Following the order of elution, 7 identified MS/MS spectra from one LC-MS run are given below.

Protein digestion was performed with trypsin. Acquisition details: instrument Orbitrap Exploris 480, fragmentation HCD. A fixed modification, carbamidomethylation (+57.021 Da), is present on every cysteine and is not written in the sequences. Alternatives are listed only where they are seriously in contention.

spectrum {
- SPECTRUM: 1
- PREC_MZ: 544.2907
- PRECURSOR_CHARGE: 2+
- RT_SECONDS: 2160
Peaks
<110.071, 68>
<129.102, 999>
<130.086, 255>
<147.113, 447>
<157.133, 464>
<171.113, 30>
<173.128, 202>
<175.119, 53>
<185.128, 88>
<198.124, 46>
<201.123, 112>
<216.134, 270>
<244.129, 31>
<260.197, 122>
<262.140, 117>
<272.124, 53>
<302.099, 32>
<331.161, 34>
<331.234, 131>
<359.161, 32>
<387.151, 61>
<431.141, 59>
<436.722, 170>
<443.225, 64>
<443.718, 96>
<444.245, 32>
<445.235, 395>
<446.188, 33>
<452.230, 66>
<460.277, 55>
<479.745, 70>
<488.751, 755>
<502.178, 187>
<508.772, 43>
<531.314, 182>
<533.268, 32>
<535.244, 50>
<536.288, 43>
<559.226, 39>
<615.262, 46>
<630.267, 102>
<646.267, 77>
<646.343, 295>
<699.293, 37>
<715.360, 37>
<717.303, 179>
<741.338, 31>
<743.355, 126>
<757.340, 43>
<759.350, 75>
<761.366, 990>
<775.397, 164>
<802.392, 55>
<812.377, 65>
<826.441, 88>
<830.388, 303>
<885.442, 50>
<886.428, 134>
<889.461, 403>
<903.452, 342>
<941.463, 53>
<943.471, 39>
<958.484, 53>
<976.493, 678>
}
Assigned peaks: y_1 +K = 147.113 | y_2 +D = 262.140 | y_4 +RD = 533.268 | y_6 +EL = 775.397 | y_7 +Q = 903.452 | y_7++ = 452.230 | y_8++ +I = 508.772 | b_2 +AI = 185.128 | b_7 = 826.441 | b_8 +D = 941.463 | y_1-H2O = 129.102 | y_1-NH3 = 130.086 | y_2-H2O = 244.129 | y_7-H2O = 885.442 | y_7-NH3 = 886.428 | y_7-H2O++ = 443.225 | y_7-NH3++ = 443.718 | a_2 = 157.133
Call: AIQELRDDK (0.99)
Chemical formula: C45H78N14O17; Bonds covered: 6 of 8; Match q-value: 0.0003; Order not shown by the fragments: E4-L5, R6-D7

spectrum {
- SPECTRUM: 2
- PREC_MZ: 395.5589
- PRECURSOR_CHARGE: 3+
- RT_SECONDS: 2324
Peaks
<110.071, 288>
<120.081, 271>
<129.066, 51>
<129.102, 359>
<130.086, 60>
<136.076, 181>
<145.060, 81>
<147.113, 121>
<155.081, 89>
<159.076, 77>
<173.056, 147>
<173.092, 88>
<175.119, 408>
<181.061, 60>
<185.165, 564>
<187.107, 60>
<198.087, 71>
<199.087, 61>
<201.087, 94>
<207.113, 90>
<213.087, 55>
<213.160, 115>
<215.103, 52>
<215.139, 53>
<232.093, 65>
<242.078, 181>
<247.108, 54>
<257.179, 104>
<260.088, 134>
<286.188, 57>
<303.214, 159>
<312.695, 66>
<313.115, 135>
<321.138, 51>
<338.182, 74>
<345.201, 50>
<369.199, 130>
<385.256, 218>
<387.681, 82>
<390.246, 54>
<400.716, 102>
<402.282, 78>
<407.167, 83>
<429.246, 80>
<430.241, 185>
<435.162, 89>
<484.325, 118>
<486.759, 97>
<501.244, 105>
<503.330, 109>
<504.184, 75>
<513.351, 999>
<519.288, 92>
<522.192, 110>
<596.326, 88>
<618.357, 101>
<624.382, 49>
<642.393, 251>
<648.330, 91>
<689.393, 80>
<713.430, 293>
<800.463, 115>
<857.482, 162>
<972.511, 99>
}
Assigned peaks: y_1 +K = 147.113 | y_2 +R = 303.214 | y_4 +PI = 513.351 | y_4++ = 257.179 | y_5 +E = 642.393 | y_6 +A = 713.430 | y_7 +S = 800.463 | y_8 +G = 857.482 | y_8++ = 429.246 | y_9 +D = 972.511 | y_9++ = 486.759 | b_2 +LV = 213.160 | y_1-H2O = 129.102 | y_1-NH3 = 130.086 | y_2-NH3 = 286.188 | y_5-H2O = 624.382 | y_5-H2O++ = 312.695 | a_2 = 185.165 | internal DGS-H2O = 242.078 | internal DGS = 260.088
Call: LVDGSAEPIRK (0.99)
Chemical formula: C51H89N15O17; Bonds covered: 8 of 10; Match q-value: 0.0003; Order not shown by the fragments: L1-V2, P8-I9
Probable co-eluting peptide: EDAHSFAQADTVKR (4+), giving y_1 = 175.119 | y_3 = 402.282 | y_4 = 503.330 | y_5 = 618.357 | y_6 = 689.393

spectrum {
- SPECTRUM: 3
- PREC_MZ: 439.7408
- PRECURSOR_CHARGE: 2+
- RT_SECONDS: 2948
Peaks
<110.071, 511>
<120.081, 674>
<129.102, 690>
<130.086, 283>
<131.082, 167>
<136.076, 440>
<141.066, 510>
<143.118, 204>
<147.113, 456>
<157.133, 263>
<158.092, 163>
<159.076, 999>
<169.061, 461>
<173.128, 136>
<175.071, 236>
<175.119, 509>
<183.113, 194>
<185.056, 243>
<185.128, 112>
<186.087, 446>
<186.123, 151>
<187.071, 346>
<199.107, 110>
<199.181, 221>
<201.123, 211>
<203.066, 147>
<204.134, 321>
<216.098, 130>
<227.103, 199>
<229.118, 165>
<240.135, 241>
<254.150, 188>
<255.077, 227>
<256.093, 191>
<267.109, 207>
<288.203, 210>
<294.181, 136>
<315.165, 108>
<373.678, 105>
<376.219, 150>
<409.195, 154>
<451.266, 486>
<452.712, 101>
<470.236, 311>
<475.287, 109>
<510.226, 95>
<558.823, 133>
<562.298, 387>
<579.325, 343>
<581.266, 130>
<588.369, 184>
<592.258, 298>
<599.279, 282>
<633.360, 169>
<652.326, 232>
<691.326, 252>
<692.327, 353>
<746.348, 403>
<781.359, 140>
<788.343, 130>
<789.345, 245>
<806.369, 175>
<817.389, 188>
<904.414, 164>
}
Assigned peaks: y_1 +R = 175.119 | y_2 +I = 288.203 | y_3 +Y = 451.266 | y_4 +Q = 579.325 | b_2 +EG = 187.071 | y_1-NH3 = 158.092 | y_4-NH3 = 562.298 | b_2-H2O = 169.061 | a_2 = 159.076 | imm(Y) = 136.076
Call: EGLQYIR (0.98)
Chemical formula: C39H63N11O12; Bonds covered: 5 of 6; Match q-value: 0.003; Order not shown by the fragments: E1-G2

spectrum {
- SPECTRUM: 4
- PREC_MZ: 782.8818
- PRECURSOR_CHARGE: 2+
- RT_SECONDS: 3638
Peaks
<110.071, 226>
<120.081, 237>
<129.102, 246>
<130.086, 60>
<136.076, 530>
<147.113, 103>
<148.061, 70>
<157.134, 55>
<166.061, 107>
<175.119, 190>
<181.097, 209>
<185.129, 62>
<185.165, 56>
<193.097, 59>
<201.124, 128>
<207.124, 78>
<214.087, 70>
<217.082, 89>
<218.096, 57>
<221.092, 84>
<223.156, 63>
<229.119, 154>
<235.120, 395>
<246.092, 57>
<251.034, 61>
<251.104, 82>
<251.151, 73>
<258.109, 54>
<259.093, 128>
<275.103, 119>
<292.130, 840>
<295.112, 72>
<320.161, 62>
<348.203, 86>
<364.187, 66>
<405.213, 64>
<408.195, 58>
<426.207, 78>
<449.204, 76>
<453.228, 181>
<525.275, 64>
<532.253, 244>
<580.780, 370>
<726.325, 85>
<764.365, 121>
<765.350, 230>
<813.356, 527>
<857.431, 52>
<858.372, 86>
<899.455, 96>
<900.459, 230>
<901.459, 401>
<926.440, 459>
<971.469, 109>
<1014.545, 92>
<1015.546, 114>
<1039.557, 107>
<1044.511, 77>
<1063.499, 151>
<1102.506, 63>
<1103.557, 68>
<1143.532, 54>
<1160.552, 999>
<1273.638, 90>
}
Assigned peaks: y_1 +R = 175.119 | y_3 +MF = 453.228 | y_6 +TGD = 726.325 | y_7 +S = 813.356 | y_8 +I = 926.440 | y_9 +H = 1063.499 | y_9++ = 532.253 | y_10 +P = 1160.552 | y_10++ = 580.780 | y_11 +I = 1273.638 | b_2 +YQ = 292.130 | b_3 +I = 405.213 | y_10-NH3 = 1143.532 | b_2-NH3 = 275.103 | internal IS = 201.124 | internal PH-CO = 207.124 | internal HI-CO = 223.156 | internal PH = 235.120 | internal HI = 251.151 | internal IPH = 348.203 | imm(H) = 110.071 | imm(F) = 120.081 | imm(Y) = 136.076
Call: YQIPHISTGDMFR (0.99)
Chemical formula: C70H105N19O20S; Bonds covered: 8 of 12; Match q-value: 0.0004; Order not shown by the fragments: Y1-Q2, T8-D10, M11-F12

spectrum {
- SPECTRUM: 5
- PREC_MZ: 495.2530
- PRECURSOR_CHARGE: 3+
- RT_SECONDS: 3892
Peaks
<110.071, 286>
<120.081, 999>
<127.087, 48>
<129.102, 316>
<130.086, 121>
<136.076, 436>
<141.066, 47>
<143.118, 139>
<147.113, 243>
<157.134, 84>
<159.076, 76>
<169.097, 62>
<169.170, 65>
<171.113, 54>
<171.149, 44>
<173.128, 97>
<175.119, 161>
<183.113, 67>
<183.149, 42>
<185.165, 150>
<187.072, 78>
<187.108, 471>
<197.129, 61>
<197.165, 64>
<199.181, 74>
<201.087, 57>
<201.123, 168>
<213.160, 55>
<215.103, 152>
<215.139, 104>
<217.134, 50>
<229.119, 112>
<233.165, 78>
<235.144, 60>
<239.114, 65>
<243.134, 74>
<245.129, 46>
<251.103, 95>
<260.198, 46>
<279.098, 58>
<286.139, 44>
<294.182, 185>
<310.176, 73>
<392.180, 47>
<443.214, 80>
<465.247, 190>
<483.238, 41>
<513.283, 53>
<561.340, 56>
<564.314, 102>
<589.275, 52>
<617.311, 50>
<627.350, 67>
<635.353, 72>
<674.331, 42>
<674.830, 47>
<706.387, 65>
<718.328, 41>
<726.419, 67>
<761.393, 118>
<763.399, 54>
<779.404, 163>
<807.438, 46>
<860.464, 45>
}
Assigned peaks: y_1 +K = 147.113 | y_2 +F = 294.182 | y_4 +GN = 465.247 | y_5 +V = 564.314 | y_8 +GGT = 779.404 | b_2 +DV = 215.103 | b_4 +ID = 443.214 | y_1-H2O = 129.102 | y_1-NH3 = 130.086 | y_8-H2O = 761.393 | y_9-H2O = 860.464 | b_3-H2O = 310.176 | a_2 = 187.108 | internal GT-H2O = 141.066 | internal GT = 159.076 | internal TV-CO = 173.128 | internal TV-H2O = 183.113 | internal VI-CO = 185.165 | internal TV = 201.123 | internal VI = 213.160 | internal ID = 229.119 | internal DY-CO = 251.103 | internal DY = 279.098 | internal IDY = 392.180 | imm(F) = 120.081 | imm(Y) = 136.076
Call: DVIDYVGGTVGNFK (0.99)
Chemical formula: C67H102N16O22; Bonds covered: 7 of 13; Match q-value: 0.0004; Order not shown by the fragments: D1-V2, I3-D4, Y5-V6, G7-T9, G11-N12

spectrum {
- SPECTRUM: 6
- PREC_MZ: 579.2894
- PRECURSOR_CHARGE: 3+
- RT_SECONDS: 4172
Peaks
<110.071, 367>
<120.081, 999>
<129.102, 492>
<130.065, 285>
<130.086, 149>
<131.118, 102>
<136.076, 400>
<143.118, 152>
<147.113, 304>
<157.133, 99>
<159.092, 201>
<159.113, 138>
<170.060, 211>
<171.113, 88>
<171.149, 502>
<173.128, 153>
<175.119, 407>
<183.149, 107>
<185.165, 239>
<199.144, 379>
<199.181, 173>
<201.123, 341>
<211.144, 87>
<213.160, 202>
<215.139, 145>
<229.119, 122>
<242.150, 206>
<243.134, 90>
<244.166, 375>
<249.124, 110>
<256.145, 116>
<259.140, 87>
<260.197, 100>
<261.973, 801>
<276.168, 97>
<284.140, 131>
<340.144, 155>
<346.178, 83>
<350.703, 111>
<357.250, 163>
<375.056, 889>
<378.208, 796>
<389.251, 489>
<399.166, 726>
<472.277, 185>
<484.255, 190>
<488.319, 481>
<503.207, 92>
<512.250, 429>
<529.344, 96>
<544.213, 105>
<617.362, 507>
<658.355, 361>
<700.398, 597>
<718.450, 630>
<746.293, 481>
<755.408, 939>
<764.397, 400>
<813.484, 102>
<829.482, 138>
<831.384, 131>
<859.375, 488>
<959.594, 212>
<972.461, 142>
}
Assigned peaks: y_1 +R = 175.119 | y_2 +T = 276.168 | y_3 +L = 389.251 | y_4 +V = 488.319 | y_5 +E = 617.362 | y_6 +M(ox) = 764.397 | b_3 +AMH = 340.144 | b_4 +Y = 503.207 | b_6 +QD = 746.293 | b_7 +L = 859.375 | b_8 +I = 972.461 | y_2-NH3 = 259.140 | y_6-CH4SO = 700.398 | y_7-CH4SO = 813.484 | a_7 = 831.384 | internal HYQD = 544.213 | imm(H) = 110.071 | imm(Y) = 136.076
Call: AMHYQDLIM(ox)EVLTR (0.99)
Chemical formula: C75H122N20O23S2; Bonds covered: 10 of 13; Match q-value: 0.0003; Order not shown by the fragments: A1-H3, Q5-D6

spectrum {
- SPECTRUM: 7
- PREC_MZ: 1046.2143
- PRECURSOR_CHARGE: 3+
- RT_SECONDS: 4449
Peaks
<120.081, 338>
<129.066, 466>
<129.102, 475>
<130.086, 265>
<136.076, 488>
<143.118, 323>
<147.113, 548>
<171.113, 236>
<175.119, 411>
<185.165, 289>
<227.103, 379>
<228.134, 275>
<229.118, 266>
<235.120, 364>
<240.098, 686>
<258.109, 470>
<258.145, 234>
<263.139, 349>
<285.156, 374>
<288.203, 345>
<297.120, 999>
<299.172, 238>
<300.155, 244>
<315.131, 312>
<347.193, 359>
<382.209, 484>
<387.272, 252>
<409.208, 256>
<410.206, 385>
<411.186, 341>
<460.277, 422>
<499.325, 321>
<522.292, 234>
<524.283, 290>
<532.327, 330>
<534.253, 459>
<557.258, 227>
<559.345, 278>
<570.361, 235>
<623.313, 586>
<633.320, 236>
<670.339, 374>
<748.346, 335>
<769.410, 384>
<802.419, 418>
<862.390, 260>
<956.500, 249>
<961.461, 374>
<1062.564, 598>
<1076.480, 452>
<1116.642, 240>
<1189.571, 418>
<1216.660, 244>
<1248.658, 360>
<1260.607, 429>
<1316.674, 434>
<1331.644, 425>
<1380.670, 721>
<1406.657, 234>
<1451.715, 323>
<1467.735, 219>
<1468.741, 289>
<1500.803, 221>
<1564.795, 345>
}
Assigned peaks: y_1 +K = 147.113 | y_3 +AE = 347.193 | y_4 +L = 460.277 | y_5 +V = 559.345 | y_12 = 1380.670 | y_13 +A = 1451.715 | y_14 +L = 1564.795 | y_17++ +PHI = 956.500 | y_23++ = 1248.658 | b_2 +EQ = 258.109 | b_3 +G = 315.131 | y_1-H2O = 129.102 | y_1-NH3 = 130.086 | y_2-H2O = 258.145 | y_12-CH4SO = 1316.674 | y_14-CH4SO = 1500.803 | y_23-CH4SO++ = 1216.660 | b_2-H2O = 240.098 | b_3-H2O = 297.120 | b_4-H2O = 410.206 | b_4-NH3 = 411.186 | b_6-H2O = 623.313 | internal GLN = 285.156 | internal QGL = 299.172 | internal VEA = 300.155 | internal PHILA = 532.327 | imm(F) = 120.081
Call: EQGLNVTLVEAAPHILAPFDTDM(ox)VVLAEK (0.90)
Chemical formula: C140H226N34O45S; Bonds covered: 11 of 28; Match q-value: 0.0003; Order not shown by the fragments: E1-Q2, L4-V6, T7-A12, P13-I15, P18-V24, A27-E28
Probable co-eluting peptide: VIDYNQEVLDSPELLNDDPYGEGWLIK (3+), giving b_7 = 862.390 | b_8 = 961.461 | y_9 = 1062.564 | b_10 = 1189.571 | y_12 = 1406.657